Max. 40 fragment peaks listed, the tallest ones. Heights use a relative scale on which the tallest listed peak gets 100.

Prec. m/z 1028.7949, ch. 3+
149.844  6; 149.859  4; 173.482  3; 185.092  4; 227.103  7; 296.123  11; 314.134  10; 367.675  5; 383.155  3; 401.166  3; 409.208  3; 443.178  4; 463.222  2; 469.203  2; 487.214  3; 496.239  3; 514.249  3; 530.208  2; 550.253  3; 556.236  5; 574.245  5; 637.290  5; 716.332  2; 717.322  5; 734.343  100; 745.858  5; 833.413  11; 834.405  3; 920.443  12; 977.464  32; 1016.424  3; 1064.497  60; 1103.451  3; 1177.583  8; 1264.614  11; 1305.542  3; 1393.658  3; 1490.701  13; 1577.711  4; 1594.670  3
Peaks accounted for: {"463.222": "y(5)", "550.253": "y(6)", "637.290": "y(7)", "734.343": "y(8)", "367.675": "y(8)++", "833.413": "y(9)", "920.443": "y(10)", "977.464": "y(11)", "1064.497": "y(12)", "1177.583": "y(13)", "1264.614": "y(14)", "1393.658": "y(15)", "1490.701": "y(16)", "745.858": "y(16)++", "487.214": "b(3)", "574.245": "b(4)", "1016.424": "b(8)", "1103.451": "b(9)", "1305.542": "b(11)", "1594.670": "b(14)", "716.332": "y(8)-H2O", "717.322": "y(8)-NH3", "469.203": "b(3)-H2O", "556.236": "b(4)-H2O", "185.092": "int(SP)", "227.103": "int(PE)", "296.123": "int(PSE-H2O)", "314.134": "int(PSE)", "401.166": "int(SPSE)", "443.178": "int(PSEE)", "514.249": "int(PESIS)", "530.208": "int(PSEES)"}
Proposed peptide: EDK(+114.04)SPSEESTTTTSPESISGSVPSSGSSGR [very strong, 99%]
Mods: a diglycine remnant of ubiquitin on K3
Elemental formula: C121H198N36O58
Monoisotopic mass: 3083.3651 Da
Precursor error: -0.7 ppm
Bonds covered: 17 of 29
Protein match: UV excision repair protein RAD23 homolog A (Rad23a, P54726)
Residues: 120-149
Organism: Mus musculus
Neutral mass: 3083.363 Da

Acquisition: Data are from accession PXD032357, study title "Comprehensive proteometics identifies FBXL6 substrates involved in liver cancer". The sample was prepared from Mus musculus. Sample conditions: material: liver tissue; health: normal tissue. Protein cleavage by trypsin. Acquired on Orbitrap Fusion with HCD.